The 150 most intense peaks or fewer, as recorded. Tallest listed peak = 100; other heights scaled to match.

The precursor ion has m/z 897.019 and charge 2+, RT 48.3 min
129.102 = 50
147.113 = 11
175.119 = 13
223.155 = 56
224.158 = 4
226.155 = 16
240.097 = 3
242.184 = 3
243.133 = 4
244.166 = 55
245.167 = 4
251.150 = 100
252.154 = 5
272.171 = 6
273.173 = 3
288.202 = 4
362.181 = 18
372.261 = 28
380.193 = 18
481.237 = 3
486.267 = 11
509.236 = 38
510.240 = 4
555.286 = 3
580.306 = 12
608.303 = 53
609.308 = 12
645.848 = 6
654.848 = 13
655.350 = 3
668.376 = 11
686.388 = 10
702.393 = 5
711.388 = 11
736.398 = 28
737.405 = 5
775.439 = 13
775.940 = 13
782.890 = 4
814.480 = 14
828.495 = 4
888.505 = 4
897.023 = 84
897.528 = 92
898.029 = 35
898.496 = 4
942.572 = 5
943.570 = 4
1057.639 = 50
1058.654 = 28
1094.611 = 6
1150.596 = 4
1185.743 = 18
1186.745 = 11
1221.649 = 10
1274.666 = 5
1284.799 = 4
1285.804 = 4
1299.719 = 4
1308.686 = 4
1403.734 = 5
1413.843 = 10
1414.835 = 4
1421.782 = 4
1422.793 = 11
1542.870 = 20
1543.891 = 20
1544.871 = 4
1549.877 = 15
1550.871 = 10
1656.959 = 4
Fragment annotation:
ion	m/z
y1	147.113
y2	244.166
y3	372.261
y9	1057.639
y10	1185.743
y11	1284.799
y12	1413.843
y13	1542.870
y14++	828.495
b2	251.150
b3	380.193
b4	509.236
b5	608.303
b6	736.398
b10	1221.649
b11	1308.686
b11++	654.848
b12	1421.782
b12++	711.388
b13	1549.877
b13++	775.439
y1-H2O	129.102
y2-H2O	226.155
y8-H2O	942.572
b3-H2O	362.181
b11-H2O++	645.848
b12-H2O++	702.393
a2	223.155
a4	481.237
a5	580.306
prec-NH3++	888.505
prec++	897.023
internal IK	242.184
internal LE	243.133
internal PFLQ	486.267
internal PFLQSI	686.388
a2 M+1	224.158
y2 M+1	245.167
b2 M+1	252.154
b4 M+1	510.240
b5 M+1	609.308
b11++ M+1	655.350
b6 M+1	737.405
b13++ M+1	775.940
prec++ M+1	897.528
prec++ M+2	898.029
y8-H2O M+1	943.570
y10 M+1	1186.745
y11 M+1	1285.804
y12 M+1	1414.835
b13 M+1	1550.871
Candidate sequences:
  HLEEVKPFLQSIKPK: 99%
Modified residues: none | Formula: C84H137N21O22 | Bond coverage: 11 of 14 | Protein's organism: Myxococcus xanthus | Precursor neutral mass: 1792.023 Da | Order not fixed by the main ion series: P7-Q10

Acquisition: The origin of the sample is Myxococcus xanthus DK 1622. Conditions of this sample: strain: DK1622 derivative. Digested with trypsin. The data come from Q Exactive.